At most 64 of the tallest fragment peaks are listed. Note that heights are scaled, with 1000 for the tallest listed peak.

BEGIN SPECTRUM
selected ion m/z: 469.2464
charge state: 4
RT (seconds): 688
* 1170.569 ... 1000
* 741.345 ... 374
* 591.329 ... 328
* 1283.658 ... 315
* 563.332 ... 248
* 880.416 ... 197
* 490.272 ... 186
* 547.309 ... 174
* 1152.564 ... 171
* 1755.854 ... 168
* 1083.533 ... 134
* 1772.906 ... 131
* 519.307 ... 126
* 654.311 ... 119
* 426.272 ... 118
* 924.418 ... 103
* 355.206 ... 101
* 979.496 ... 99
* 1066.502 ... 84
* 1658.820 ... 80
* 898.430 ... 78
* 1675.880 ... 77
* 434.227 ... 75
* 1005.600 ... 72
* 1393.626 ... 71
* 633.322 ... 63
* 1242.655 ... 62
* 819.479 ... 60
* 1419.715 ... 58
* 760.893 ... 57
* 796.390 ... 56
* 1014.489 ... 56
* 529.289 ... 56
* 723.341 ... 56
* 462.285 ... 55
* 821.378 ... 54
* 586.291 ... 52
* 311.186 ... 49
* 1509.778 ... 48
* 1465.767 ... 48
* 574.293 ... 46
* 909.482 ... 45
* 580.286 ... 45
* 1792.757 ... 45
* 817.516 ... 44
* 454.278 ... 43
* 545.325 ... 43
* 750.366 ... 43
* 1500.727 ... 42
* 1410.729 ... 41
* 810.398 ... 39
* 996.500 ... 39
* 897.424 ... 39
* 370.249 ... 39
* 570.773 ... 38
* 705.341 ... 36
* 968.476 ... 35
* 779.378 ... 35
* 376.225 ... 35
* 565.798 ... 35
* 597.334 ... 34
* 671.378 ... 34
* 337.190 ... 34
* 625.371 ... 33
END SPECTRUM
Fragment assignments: b3-H2O 337.190, b3 355.206, a4 426.272, y4 434.227, b4 454.278, a5 563.332, b5-NH3 574.293, b5 591.329, y12-H2O²⁺ 633.322, y6 654.311, y7-H2O 723.341, y7 741.345, y8-NH3 880.416, y8 897.424, y9-NH3 979.496, y9 996.500, y10-NH3 1066.502, y10 1083.533, y11-H2O 1152.564, y11 1170.569, y12 1283.658, b14-H2O 1509.778, y15-NH3 1658.820, y15 1675.880, y16-NH3 1755.854, y16 1772.906
Peptide matches: {"TPRVHISSVRSGYSTAR": "99%"}
Modified residues: none; Formula: C79H132N28O25; Calculated monoisotopic mass: 1872.9918 Da; Explained intensity: 65%; Backbone bonds with an ion: 12 of 16; Organism: Rattus norvegicus; Measured neutral mass: 1872.956 Da; Residues the ladder does not order: G12-Y13, S14-R17

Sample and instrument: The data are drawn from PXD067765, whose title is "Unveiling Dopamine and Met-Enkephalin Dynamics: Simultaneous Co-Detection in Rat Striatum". Sampled organism(s): Rattus norvegicus. Conditions of this sample: material: striatal slice releasate; extract: C18 microbead capture. Digestion protocol: none (no protease). Note that the instrument was timsTOF Pro 2.